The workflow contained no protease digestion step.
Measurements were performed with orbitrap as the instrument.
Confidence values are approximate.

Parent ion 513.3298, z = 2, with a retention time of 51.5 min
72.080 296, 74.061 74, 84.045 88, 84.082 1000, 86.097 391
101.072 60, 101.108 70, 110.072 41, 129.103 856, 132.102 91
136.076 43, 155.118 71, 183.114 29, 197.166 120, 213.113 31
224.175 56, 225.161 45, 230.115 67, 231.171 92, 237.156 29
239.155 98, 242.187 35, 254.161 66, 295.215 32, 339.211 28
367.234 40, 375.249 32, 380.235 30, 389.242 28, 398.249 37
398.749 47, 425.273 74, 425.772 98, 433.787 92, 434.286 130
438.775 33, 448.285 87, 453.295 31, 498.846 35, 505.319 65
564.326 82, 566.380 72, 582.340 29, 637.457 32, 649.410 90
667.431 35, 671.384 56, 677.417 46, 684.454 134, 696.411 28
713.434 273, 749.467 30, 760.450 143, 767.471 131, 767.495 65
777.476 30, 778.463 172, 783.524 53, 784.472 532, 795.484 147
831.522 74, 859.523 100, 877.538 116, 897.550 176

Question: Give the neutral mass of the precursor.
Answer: 1024.645 Da, i.e. (m/z − 1.00728) × 2.

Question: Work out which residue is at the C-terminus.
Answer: Leucine or isoleucine (L/I).

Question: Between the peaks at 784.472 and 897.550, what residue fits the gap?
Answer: It works out to 113.078, which fits leucine or isoleucine (L/I) (residue mass 113.084).

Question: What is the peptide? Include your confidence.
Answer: KLAPRLSQL
Estimated confidence: 99%

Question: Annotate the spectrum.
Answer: 84.082: immonium K-NH3, 784.472: y7, 86.097: immonium L/I, 713.434: y6, 897.550: y8, 877.538: b8-NH3, 132.102: y1, 84.045: immonium Q-NH3, 566.380: b5, 101.108: a1, 101.072: immonium Q, 224.175: b2-H2O, 225.161: b2-NH3, 242.187: b2, 438.775: b8-H2O²⁺, 295.215: b3-H2O, 749.467: b7-NH3, 582.340: int PRLSQ, 696.411: y6-NH3

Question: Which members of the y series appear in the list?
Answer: y1, y6, y7 and y8.

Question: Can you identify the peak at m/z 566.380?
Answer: At m/z 566.380 the ion is b5, which denotes the first 5 residues (KLAPR), charge 1+.